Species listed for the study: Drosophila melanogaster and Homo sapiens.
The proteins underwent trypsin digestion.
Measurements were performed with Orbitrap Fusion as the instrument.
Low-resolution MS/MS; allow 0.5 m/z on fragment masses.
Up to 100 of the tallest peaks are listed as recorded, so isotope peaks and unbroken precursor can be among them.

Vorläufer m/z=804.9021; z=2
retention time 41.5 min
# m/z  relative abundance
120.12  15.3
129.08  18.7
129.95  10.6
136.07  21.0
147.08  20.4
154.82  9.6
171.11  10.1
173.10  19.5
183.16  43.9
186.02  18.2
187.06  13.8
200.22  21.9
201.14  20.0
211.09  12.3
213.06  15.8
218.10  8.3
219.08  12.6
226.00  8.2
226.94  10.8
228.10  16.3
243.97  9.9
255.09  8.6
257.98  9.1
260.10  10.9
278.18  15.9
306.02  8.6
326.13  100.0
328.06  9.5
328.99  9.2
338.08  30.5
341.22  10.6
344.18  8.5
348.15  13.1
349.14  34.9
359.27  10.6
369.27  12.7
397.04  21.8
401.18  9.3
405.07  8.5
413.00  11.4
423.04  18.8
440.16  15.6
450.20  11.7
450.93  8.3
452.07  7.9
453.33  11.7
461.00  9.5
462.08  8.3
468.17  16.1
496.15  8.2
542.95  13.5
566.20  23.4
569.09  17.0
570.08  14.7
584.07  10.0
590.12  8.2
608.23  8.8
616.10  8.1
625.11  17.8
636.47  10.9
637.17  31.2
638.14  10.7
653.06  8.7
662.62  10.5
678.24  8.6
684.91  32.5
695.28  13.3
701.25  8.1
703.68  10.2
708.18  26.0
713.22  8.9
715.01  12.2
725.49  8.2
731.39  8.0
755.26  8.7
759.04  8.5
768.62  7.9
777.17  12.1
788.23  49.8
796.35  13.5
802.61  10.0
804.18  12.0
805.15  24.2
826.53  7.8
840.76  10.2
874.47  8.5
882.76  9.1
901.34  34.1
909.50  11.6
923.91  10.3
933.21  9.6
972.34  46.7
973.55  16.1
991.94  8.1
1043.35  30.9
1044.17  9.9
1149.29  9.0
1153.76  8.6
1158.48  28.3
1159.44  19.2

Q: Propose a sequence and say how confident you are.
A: (pyro)-QEPLDAAIYYLAMK
How sure: 99%

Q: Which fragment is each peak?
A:
147.08,y1
278.18,y2
349.14,y3
625.11,y5
788.23,y6
901.34,y7
972.34,y8
1043.35,y9
1158.48,y10
684.91,y12++
338.08,b3
566.20,b5
637.17,b6
708.18,b7
129.08,y1-H2O
260.10,y2-H2O
608.23,y5-NH3
213.06,a2
423.04,a4
136.07,imm(Y)
638.14,b6 isotope
1044.17,y9 isotope
1159.44,y10 isotope